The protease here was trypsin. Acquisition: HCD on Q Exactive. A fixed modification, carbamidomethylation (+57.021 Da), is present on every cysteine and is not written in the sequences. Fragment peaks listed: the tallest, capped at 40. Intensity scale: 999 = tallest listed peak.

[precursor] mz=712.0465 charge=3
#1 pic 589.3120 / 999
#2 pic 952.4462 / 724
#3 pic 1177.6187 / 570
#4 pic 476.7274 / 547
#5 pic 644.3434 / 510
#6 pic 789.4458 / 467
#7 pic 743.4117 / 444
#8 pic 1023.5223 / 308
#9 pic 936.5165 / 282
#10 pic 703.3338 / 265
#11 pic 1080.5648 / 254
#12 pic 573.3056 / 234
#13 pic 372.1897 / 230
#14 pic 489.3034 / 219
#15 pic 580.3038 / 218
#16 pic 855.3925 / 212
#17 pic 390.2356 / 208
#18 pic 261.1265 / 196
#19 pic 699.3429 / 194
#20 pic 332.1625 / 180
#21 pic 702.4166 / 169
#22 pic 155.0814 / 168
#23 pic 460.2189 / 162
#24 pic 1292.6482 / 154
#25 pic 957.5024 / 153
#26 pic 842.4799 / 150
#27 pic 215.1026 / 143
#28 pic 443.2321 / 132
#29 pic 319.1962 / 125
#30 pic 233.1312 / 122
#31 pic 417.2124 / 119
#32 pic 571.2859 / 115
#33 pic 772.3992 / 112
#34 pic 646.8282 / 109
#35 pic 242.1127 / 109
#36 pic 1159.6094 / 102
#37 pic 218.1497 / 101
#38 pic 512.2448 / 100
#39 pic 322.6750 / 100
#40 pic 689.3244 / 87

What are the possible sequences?
1. M[Oxidation]LAQLAVVDPGSFSNVVATAK (99%)

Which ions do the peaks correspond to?
155.0814 internal-PG, 215.1026 internal-VD, 218.1497 y2, 233.1312 a2, 242.1127 internal-PGS, 261.1265 b2, 319.1962 y3, 332.1625 b3, 390.2356 y4, 460.2189 b4, 489.3034 y5, 573.3056 b5, 580.3038 y12-H2O++, 589.3120 y12++, 644.3434 b6, 646.8282 y13++, 702.4166 y7, 743.4117 b7, 789.4458 y8, 842.4799 b8, 936.5165 y9, 957.5024 b9, 1080.5648 y11, 1159.6094 y12-H2O, 1177.6187 y12, 1292.6482 y13

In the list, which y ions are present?
y2, y3, y4, y5, y7, y8, y9, y11, y12 and y13.

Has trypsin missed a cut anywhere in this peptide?
None.

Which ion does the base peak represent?
The ion observed at m/z 589.3120 is y12++. It represents the last 12 residues (PGSFSNVVATAK), charge 2+.